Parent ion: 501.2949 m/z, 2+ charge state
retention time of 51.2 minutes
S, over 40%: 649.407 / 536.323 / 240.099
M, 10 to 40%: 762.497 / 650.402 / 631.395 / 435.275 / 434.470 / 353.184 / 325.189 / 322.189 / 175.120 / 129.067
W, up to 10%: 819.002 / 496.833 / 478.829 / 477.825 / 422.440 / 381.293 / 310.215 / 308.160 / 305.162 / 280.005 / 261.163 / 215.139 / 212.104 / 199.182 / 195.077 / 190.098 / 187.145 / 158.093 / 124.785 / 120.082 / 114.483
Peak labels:
175.12 → y1
322.19 → y2
435.28 → y3
536.32 → y4
649.41 → y5
762.50 → y6
240.10 → b2
353.18 → b3
158.09 → y1-NH3
305.16 → y2-NH3
631.40 → y5-H2O
212.10 → a2
325.19 → a3
187.15 → internal-LT-CO
215.14 → internal-LT
261.16 → internal-LF
120.08 → F immonium
Match: (-17.03)-QQILTLFR (99%)
Modified residues: cyclisation to pyroglutamate on the N-terminus | Molecular formula: C47H76N12O12 | Monoisotopic mass: 1000.5706 Da | Error: +4.7 ppm | Backbone bonds with an ion: 6 of 7 | Source protein: Endoribonuclease LACTB2 (LACTB2, Q53H82) | Observed mass: 1000.575 Da

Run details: Derived from Homo sapiens. Tandem mass spectra were obtained by HCD.